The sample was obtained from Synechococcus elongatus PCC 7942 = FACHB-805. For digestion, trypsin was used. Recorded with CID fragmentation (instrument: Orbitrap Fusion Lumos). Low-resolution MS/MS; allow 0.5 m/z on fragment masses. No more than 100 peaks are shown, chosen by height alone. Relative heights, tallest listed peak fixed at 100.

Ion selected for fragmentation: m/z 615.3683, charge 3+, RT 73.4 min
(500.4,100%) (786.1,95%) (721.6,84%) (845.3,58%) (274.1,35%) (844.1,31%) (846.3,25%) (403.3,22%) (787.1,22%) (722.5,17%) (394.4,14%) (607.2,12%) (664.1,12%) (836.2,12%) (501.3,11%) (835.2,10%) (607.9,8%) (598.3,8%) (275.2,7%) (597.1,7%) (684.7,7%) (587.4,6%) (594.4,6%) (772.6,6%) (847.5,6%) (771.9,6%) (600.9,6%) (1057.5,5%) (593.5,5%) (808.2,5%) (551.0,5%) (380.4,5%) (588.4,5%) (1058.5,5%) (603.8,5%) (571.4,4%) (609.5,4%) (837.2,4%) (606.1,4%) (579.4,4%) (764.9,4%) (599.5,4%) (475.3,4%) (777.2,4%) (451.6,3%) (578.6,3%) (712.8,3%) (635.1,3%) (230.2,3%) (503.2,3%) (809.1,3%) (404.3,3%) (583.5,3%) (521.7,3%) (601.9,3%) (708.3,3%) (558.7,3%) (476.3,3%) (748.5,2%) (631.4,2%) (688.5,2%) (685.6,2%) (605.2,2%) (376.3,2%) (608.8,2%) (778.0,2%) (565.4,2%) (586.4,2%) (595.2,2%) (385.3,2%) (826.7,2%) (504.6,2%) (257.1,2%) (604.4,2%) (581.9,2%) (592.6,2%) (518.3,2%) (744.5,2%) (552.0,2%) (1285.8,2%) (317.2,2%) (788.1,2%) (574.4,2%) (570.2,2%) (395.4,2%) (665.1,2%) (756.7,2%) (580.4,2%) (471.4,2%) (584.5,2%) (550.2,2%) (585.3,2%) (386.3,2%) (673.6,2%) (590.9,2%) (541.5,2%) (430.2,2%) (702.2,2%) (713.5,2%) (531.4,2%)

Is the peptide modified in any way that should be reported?
Affirmative: a TMT 6/10/11-plex tag on the N-terminus and a TMT 6/10/11-plex tag on K3.

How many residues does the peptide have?
The peptide is 12 residues long.

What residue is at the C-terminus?
R (arginine).

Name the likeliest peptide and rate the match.
[+229.1629]-SLK[+229.1629]PDTILDEVR - very high, 99%

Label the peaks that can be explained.
500.4 -> b5++, 786.1 -> b10++, 721.6 -> b9++, 845.3 -> y7+, 274.1 -> y2+, 846.3 -> y7+ iso1, 403.3 -> y3+, 394.4 -> b3++, 607.2 -> b7++, 664.1 -> b8++, 835.2 -> b11++, 1057.5 -> y9+, 1058.5 -> y9+ iso1, 404.3 -> y3+ iso1

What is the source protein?
Aconitate hydratase B (Synpcc7942_0903, Q31PT6), residues 319 to 330.

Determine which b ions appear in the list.
b3, b5, b7, b8, b9, b10 and b11.

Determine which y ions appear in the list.
y2, y3, y7 and y9.

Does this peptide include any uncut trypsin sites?
The peptide contains none.